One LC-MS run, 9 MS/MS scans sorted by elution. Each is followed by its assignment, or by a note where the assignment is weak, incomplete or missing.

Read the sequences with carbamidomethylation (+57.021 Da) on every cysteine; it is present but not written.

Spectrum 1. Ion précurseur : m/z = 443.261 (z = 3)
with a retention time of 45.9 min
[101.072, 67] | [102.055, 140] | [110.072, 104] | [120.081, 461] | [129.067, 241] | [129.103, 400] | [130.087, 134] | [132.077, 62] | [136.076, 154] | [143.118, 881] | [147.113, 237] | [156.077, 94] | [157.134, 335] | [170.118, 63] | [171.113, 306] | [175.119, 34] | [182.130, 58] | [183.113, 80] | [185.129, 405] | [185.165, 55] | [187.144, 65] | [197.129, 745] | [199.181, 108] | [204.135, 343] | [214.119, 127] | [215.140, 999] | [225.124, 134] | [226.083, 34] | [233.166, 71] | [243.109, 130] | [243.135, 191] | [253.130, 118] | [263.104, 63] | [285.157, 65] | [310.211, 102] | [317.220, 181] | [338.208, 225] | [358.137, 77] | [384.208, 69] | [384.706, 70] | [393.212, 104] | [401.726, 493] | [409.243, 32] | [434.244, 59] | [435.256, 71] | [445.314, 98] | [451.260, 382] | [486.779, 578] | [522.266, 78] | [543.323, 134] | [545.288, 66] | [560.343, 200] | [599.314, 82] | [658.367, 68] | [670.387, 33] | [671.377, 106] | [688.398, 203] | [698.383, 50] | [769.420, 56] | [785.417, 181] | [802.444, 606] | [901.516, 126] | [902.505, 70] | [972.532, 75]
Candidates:
#1 EIIAVNQDKLGK, probability 99%
Theoretical neutral mass: 1326.7507 Da
Marked peaks:
147.113 → y1
204.135 → y2
317.220 → y3
445.314 → y4
560.343 → y5
688.398 → y6
802.444 → y7
401.726 → y7^2
901.516 → y8
451.260 → y8^2
486.779 → y9^2
543.323 → y10^2
243.135 → b2
129.103 → y1-18
130.087 → y1-17
670.387 → y6-18
671.377 → y6-17
785.417 → y7-17
393.212 → y7-17^2
225.124 → b2-18
338.208 → b3-18
409.243 → b4-18
102.055 → a1
215.140 → a2
143.118 → int. AV-28
157.134 → int. IA-28
171.113 → int. AV
185.129 → int. IA
214.119 → int. VN
243.109 → int. NQ
285.157 → int. AVN
358.137 → int. NQD
101.072 → Q immonium

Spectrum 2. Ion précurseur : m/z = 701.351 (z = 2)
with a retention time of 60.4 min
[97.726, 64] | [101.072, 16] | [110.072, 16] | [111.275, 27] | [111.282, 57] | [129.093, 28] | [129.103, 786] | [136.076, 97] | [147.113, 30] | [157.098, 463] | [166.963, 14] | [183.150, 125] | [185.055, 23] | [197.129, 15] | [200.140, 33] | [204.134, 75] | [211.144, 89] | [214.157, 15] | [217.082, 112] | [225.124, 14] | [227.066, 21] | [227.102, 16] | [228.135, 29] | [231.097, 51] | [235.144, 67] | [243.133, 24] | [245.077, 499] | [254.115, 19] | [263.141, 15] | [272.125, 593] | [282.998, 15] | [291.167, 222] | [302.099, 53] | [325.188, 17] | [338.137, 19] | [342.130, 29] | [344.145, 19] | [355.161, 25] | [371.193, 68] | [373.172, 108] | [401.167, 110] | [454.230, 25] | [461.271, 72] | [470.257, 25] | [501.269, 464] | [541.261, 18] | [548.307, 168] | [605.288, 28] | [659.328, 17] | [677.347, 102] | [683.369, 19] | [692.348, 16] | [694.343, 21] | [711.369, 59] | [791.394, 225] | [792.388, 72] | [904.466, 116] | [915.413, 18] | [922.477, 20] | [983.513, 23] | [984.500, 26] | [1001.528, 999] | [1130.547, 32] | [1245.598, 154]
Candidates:
#1 GVDEPLNESGISGK, probability 99%
Theoretical neutral mass: 1400.6783 Da
Marked peaks:
147.113 → y1
204.134 → y2
291.167 → y3
461.271 → y5
548.307 → y6
677.347 → y7
791.394 → y8
904.466 → y9
1001.528 → y10
501.269 → y10^2
1245.598 → y12
157.098 → b2
272.125 → b3
401.167 → b4
983.513 → y10-18
984.500 → y10-17
254.115 → b3-18
129.103 → a2
373.172 → a4
692.348 → precursor-18^2
183.150 → int. PL-28
200.140 → int. LN-28
211.144 → int. PL
217.082 → int. ES
227.066 → int. DE-18
227.102 → int. EP
228.135 → int. LN
245.077 → int. DE
325.188 → int. PLN
342.130 → int. DEP
344.145 → int. VDE
454.230 → int. EPLN
541.261 → int. PLNES

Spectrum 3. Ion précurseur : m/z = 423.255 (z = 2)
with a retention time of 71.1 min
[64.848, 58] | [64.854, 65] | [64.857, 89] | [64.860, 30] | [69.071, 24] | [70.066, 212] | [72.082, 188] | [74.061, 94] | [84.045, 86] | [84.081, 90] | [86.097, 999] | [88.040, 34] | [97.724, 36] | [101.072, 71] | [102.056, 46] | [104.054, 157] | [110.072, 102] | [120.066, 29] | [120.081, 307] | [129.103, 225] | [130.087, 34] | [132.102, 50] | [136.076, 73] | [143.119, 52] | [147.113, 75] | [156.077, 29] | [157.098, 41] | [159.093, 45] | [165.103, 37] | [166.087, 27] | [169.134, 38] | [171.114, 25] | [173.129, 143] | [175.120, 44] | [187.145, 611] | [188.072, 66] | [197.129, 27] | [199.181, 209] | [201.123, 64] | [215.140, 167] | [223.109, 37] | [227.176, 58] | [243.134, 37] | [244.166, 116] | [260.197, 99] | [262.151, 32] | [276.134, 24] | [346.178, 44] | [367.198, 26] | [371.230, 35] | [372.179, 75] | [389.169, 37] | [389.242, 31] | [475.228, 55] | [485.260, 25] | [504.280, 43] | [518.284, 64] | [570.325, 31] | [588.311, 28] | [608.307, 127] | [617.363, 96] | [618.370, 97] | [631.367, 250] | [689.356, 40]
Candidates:
#1 TLLEELK, probability 50%
#2 TLIEELK, probability 50%
These differ only by I and L, which have the same mass.
Marked peaks for the leading candidate:
147.113 → y1
260.197 → y2
389.242 → y3
518.284 → y4
631.367 → y5
215.140 → b2
129.103 → y1-18
130.087 → y1-17
371.230 → y3-18
197.129 → b2-18
74.061 → a1
187.145 → a2
372.179 → int. LEE
485.260 → int. LLEE
84.045 → E-18 immonium
84.081 → K-17 immonium
86.097 → L/I immonium
102.056 → E immonium

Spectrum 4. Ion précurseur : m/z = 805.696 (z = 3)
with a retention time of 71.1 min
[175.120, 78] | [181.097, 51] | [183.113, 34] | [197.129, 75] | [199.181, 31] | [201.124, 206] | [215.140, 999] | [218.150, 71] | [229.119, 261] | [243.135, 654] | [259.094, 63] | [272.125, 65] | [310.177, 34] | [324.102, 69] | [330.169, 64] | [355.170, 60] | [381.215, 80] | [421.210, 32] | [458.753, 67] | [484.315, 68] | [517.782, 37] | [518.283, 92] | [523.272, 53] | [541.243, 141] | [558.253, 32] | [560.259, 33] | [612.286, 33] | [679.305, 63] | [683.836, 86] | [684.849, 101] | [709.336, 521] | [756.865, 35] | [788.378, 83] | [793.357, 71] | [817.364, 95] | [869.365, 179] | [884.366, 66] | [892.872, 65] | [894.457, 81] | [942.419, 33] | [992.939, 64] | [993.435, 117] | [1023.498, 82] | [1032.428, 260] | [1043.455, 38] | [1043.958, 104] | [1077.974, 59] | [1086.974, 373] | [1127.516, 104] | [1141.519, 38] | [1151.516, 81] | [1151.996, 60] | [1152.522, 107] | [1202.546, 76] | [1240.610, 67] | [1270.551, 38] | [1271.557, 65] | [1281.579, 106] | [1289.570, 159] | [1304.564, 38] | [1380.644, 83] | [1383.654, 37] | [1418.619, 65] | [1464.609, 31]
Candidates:
#1 LESTTVNDHESGIYCPACYAK, probability 99%
Theoretical neutral mass: 2414.0519 Da
Marked peaks:
218.150 → y2
381.215 → y3
541.243 → y4
612.286 → y5
709.336 → y6
355.170 → y6^2
869.365 → y7
1032.428 → y8
1202.546 → y10
1289.570 → y11
1418.619 → y12
892.872 → y15^2
942.419 → y16^2
992.939 → y17^2
1043.455 → y18^2
1086.974 → y19^2
243.135 → b2
330.169 → b3
1270.551 → b12
1383.654 → b13
201.124 → y2-17
1271.557 → y11-18
884.366 → y15-17^2
1077.974 → y19-18^2
215.140 → a2
324.102 → int. YC
421.210 → int. SGIY
993.435 → y17^2 isotope

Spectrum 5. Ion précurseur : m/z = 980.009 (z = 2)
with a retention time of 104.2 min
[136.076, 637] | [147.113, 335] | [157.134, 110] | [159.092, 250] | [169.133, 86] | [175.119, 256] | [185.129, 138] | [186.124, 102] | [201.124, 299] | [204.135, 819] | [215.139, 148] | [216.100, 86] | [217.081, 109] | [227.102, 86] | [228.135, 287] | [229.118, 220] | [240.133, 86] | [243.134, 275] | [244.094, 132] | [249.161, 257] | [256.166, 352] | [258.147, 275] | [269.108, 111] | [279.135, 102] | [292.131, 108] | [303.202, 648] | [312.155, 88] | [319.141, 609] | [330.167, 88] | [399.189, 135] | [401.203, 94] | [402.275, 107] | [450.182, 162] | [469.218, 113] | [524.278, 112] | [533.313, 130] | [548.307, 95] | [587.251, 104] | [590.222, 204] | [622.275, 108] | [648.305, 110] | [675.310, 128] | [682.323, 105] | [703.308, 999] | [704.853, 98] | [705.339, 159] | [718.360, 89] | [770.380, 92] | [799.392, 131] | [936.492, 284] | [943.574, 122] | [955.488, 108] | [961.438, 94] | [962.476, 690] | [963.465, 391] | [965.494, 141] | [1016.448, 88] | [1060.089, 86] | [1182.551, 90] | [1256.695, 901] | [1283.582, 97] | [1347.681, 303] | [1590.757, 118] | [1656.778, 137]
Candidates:
#1 KDGCELPESPISIMVVGK, probability 90%
Theoretical neutral mass: 1957.9853 Da
Marked peaks:
147.113 → y1
204.135 → y2
303.202 → y3
402.275 → y4
533.313 → y5
943.574 → y9
1256.695 → y12
590.222 → b5
703.308 → b6
1016.448 → b9
1656.778 → b15
186.124 → y2-18
227.102 → b2-17
648.305 → b12-18^2
704.853 → b13-18^2
705.339 → b13-17^2
256.166 → int. VVG

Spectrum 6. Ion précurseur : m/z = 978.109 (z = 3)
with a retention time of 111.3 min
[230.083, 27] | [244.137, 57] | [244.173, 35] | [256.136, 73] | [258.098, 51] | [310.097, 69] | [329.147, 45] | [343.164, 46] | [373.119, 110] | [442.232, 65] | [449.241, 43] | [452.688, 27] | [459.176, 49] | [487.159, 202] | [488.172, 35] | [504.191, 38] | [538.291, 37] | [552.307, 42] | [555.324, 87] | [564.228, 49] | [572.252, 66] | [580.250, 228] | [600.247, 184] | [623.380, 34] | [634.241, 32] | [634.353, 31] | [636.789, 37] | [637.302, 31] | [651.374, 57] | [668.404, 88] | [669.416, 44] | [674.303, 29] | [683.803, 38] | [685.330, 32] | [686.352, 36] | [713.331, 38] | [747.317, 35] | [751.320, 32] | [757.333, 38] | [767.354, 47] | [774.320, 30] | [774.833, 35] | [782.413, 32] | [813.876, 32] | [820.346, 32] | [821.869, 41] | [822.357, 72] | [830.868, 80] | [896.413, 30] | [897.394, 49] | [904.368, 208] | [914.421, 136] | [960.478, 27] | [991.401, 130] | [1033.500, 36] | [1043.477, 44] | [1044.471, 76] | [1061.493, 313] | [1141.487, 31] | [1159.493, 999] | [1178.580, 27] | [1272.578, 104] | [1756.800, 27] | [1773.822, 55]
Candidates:
#1 QIHCDLFFPCDNLLPASPNECCPK, probability 90%
Theoretical neutral mass: 2931.2812 Da
Marked peaks:
564.228 → y4
904.368 → y7
452.688 → y7^2
991.401 → y8
1159.493 → y10
580.250 → y10^2
1272.578 → y11
636.789 → y11^2
767.354 → b6
914.421 → b7
1061.493 → b8
774.320 → b12^2
830.868 → b13^2
1773.822 → b14
1141.487 → y10-18
896.413 → b7-18
897.394 → b7-17
1043.477 → b8-18
1044.471 → b8-17
821.869 → b13-18^2
822.357 → b13-17^2
1756.800 → b14-17
1033.500 → a8
343.164 → int. DNL
373.119 → int. PCD
487.159 → int. PCDN
600.247 → int. PCDNL
713.331 → int. PCDNLL

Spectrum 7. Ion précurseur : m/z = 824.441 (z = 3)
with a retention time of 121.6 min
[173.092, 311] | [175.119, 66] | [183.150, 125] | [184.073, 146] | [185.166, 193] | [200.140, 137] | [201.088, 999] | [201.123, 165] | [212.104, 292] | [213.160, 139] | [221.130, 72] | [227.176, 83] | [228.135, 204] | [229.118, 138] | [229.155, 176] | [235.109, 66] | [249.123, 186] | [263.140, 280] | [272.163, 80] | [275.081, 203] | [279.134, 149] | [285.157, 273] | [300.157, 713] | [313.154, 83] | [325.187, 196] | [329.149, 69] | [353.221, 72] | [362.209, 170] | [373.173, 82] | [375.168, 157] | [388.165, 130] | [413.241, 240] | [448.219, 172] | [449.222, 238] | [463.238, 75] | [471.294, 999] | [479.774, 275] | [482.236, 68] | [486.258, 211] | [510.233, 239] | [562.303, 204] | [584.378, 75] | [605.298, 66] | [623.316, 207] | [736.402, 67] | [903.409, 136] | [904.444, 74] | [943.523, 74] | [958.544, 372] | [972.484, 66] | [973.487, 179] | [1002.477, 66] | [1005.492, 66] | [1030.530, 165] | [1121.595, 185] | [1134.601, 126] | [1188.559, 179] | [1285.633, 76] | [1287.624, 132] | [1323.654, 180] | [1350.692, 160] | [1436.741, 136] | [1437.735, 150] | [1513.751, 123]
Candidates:
#1 AEVLLGDSHILSDYPNYLPNLK, probability 90%
Theoretical neutral mass: 2470.2744 Da
Marked peaks:
471.294 → y4
584.378 → y5
958.544 → y8
479.774 → y8^2
1121.595 → y9
1323.654 → y11
1436.741 → y12
973.487 → y17^2
201.088 → b2
300.157 → b3
413.241 → b4
1350.692 → b13
1513.751 → b14
904.444 → b9-18
173.092 → a2
272.163 → a3
185.166 → int. VL-28
200.140 → int. NL-28
201.123 → int. LS
212.104 → int. PN
213.160 → int. VL
227.176 → int. LL
228.135 → int. NL
229.118 → int. EV
325.187 → int. LPN
373.173 → int. LGDS
375.168 → int. YPN
1437.735 → y12 isotope

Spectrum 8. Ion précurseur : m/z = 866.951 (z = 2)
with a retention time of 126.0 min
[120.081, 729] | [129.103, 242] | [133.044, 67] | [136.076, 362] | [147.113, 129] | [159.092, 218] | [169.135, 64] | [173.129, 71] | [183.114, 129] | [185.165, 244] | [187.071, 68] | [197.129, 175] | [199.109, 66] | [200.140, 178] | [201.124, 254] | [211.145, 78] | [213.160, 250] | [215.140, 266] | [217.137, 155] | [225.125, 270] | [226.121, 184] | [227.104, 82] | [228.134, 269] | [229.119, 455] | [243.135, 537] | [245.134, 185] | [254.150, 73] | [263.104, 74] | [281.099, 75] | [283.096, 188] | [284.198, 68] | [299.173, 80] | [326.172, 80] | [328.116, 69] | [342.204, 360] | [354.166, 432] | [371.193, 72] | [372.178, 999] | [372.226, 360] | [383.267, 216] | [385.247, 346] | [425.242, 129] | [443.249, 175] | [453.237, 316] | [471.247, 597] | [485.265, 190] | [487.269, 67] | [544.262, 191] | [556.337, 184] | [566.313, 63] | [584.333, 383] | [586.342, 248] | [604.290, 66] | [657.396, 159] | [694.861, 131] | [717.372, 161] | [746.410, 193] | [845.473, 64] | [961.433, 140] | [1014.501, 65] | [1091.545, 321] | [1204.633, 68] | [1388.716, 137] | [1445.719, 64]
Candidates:
#1 SSLGPSLDMVSLIEER, probability 85%
#2 something else, probability 15%
Theoretical neutral mass: 1731.8713 Da
Marked peaks:
746.410 → y6
845.473 → y7
1091.545 → y9
1204.633 → y10
1388.716 → y12
694.861 → y12^2
1445.719 → y13

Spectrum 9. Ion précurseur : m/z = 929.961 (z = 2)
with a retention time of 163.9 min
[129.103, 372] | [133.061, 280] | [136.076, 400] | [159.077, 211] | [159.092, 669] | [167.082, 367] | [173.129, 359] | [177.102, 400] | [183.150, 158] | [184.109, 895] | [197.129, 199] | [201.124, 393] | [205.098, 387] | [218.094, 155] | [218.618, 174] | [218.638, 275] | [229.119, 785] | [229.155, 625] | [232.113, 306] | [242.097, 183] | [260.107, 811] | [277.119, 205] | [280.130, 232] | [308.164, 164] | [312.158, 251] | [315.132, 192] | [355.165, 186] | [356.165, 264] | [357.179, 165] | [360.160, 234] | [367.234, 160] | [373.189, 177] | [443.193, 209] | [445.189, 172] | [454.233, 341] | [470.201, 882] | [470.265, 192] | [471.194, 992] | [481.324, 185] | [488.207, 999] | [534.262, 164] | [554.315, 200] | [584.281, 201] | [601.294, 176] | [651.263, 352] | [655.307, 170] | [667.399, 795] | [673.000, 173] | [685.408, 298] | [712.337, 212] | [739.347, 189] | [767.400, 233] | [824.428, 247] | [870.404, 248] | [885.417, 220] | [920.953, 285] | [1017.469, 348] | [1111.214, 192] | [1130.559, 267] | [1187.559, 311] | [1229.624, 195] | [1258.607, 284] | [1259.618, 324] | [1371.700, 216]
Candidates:
#1 QMLDIAGIFKEFEGFGG, probability 99%
Theoretical neutral mass: 1857.8971 Da
Marked peaks:
133.061 → y2
280.130 → y3
870.404 → y8
1017.469 → y9
1130.559 → y10
1187.559 → y11
1258.607 → y12
1371.700 → y13
260.107 → b2
373.189 → b3
601.294 → b5
242.097 → b2-18
356.165 → b3-17
470.201 → b4-18
471.194 → b4-17
584.281 → b5-17
655.307 → b6-17
712.337 → b7-17
824.428 → b8-18
1229.624 → b11-17
232.113 → a2
920.953 → precursor-18^2
357.179 → int. DIAG
360.160 → int. MLD
1259.618 → y12 isotope

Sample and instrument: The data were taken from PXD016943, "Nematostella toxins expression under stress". Derived from Nematostella vectensis. Three female polyps per tube frozen in liquid nitrogen, lysed in 8 M urea/400 mM ammonium bicarbonate, centrifuged, BCA assay; 10 µg protein analysed by LC-MS/MS on Q Exactive Plus, label-free quantification, technical triplicates. Experimental condition: material: whole polyps (3 females pooled); strain: North Carolina population; treatment: control (20 °C, normal conditions). Digest: trypsin. Ions fragmented via HCD.